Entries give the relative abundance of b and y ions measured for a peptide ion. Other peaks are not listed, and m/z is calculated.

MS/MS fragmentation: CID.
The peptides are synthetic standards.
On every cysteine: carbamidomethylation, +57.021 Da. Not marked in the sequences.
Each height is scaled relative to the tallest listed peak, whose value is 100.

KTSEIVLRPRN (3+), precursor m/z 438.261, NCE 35
133.061 | 2 "y1"
145.085 | 1 "y2++"
159.095 | 1 "b3++"
223.616 | 1 "b4++"
230.150 | 2 "b2"
271.662 | 1 "y4++"
280.158 | 2 "b5++"
289.162 | 1 "y2"
317.182 | 1 "b3"
328.204 | 2 "y5++"
377.738 | 8 "y6++"
386.215 | 4 "y3"
386.234 | 4 "b7++"
434.280 | 1 "y7++"
446.225 | 1 "b4"
464.285 | 1 "b8++"
498.801 | 2 "y8++"
542.316 | 47 "y4"
542.317 | 47 "y9++"
559.309 | 1 "b5"
590.862 | 24 "b10++"
592.841 | 100 "y10++"
655.400 | 1 "y5"
658.377 | 2 "b6"
754.468 | 1 "y6"
771.461 | 1 "b7"
867.552 | 1 "y7"
927.562 | 1 "b8"
996.595 | 1 "y8"
1083.627 | 1 "y9"

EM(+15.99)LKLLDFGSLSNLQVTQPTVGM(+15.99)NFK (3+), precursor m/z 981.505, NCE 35
277.085 | 1 "b2"
278.133 | 1 "y4++"
294.181 | 1 "y2"
316.178 | 1 "b5++"
356.178 | 1 "y6++"
390.169 | 1 "b3"
408.224 | 1 "y3"
430.233 | 1 "b7++"
455.229 | 3 "y8++"
518.264 | 1 "b4"
519.258 | 1 "y9++"
532.278 | 1 "b9++"
555.260 | 2 "y4"
569.782 | 1 "y10++"
612.281 | 16 "y5"
619.316 | 1 "y11++"
631.348 | 1 "b5"
632.336 | 1 "b11++"
675.852 | 2 "b12++"
683.345 | 2 "y12++"
711.349 | 5 "y6"
732.874 | 2 "b13++"
739.887 | 2 "y13++"
744.432 | 4 "b6"
789.416 | 11 "b14++"
796.909 | 2 "y14++"
812.397 | 3 "y7"
840.425 | 2 "y15++"
853.445 | 9 "b15++"
859.459 | 6 "b7"
896.967 | 4 "y16++"
902.979 | 23 "b16++"
909.450 | 100 "y8"
940.483 | 2 "y17++"
953.503 | 21 "b17++"
968.993 | 1 "y18++"
1006.528 | 3 "b8"
1017.532 | 48 "b18++"
1037.508 | 13 "y9"
1042.528 | 3 "y19++"
1063.549 | 1 "b9"
1066.059 | 1 "b19++"
1100.041 | 1 "y20++"
1116.583 | 3 "b20++"
1138.556 | 33 "y10"
1150.581 | 2 "b10"
1156.583 | 1 "y21++"
1166.117 | 13 "b21++"
1194.628 | 1 "b22++"
1213.125 | 1 "y22++"
1237.625 | 11 "y11"
1263.665 | 4 "b11"
1268.145 | 4 "b23++"
1277.173 | 1 "y23++"
1325.167 | 2 "b24++"
1333.715 | 2 "y24++"
1350.697 | 4 "b12"
1365.683 | 8 "y12"
1398.701 | 5 "b25++"
1407.232 | 1 "y25++"
1464.740 | 1 "b13"
1478.767 | 1 "y13"
1577.824 | 2 "b14"
1592.810 | 1 "y14"
1679.842 | 1 "y15"
1705.883 | 1 "b15"
1792.926 | 1 "y16"
1804.951 | 2 "b16"
1905.999 | 1 "b17"

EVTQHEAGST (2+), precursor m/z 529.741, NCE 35
207.098 | 6 "y2"
229.118 | 10 "b2"
264.119 | 8 "y3"
298.145 | 1 "b5++"
301.132 | 1 "y6++"
330.166 | 2 "b3"
335.156 | 2 "y4"
365.162 | 1 "y7++"
398.185 | 1 "b7++"
415.686 | 13 "y8++"
426.696 | 6 "b8++"
458.225 | 2 "b4"
464.199 | 6 "y5"
470.212 | 100 "b9++"
595.283 | 3 "b5"
601.258 | 11 "y6"
724.326 | 3 "b6"
729.316 | 6 "y7"
795.363 | 19 "b7"
830.364 | 24 "y8"
852.385 | 14 "b8"
939.417 | 16 "b9"

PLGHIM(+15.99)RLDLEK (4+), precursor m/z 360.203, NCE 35
147.113 | 10 "y1"
195.123 | 3 "y3++"
203.116 | 13 "b4++"
211.144 | 4 "b2"
252.637 | 1 "y4++"
258.489 | 2 "y6+++"
259.658 | 2 "b5++"
268.166 | 1 "b3"
274.487 | 2 "b7+++"
276.155 | 1 "y2"
307.501 | 1 "y7+++"
309.179 | 1 "y5++"
312.181 | 1 "b8+++"
333.176 | 2 "b6++"
350.524 | 41 "b9+++"
387.229 | 3 "y6++"
388.218 | 17 "b10+++"
389.239 | 15 "y3"
390.882 | 10 "y9+++"
405.224 | 16 "b4"
409.889 | 64 "y10+++"
431.232 | 54 "b11+++"
447.583 | 100 "y11+++"
460.747 | 24 "y7++"
467.768 | 2 "b8++"
504.266 | 2 "y4"
517.289 | 22 "y8++"
518.309 | 4 "b5"
525.282 | 11 "b9++"
581.824 | 9 "b10++"
585.819 | 3 "y9++"
614.329 | 4 "y10++"
617.350 | 1 "y5"
646.345 | 1 "b11++"
1033.571 | 1 "y8"

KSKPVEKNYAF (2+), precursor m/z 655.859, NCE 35
216.134 | 7 "b2"
237.123 | 1 "y2"
335.200 | 1 "b6++"
344.229 | 10 "b3"
386.187 | 1 "y6++"
399.248 | 1 "b7++"
400.187 | 1 "y3"
441.282 | 4 "b4"
456.269 | 2 "b8++"
484.248 | 3 "y8++"
514.230 | 1 "y4"
537.801 | 23 "b9++"
540.350 | 7 "b5"
548.295 | 12 "y9++"
573.319 | 100 "b10++"
591.811 | 13 "y10++"
642.325 | 7 "y5"
669.393 | 7 "b6"
771.367 | 5 "y6"
797.488 | 7 "b7"
870.436 | 1 "y7"
911.531 | 2 "b8"
967.488 | 40 "y8"
1074.594 | 2 "b9"
1095.583 | 4 "y9"
1145.631 | 1 "b10"
1182.615 | 7 "y10"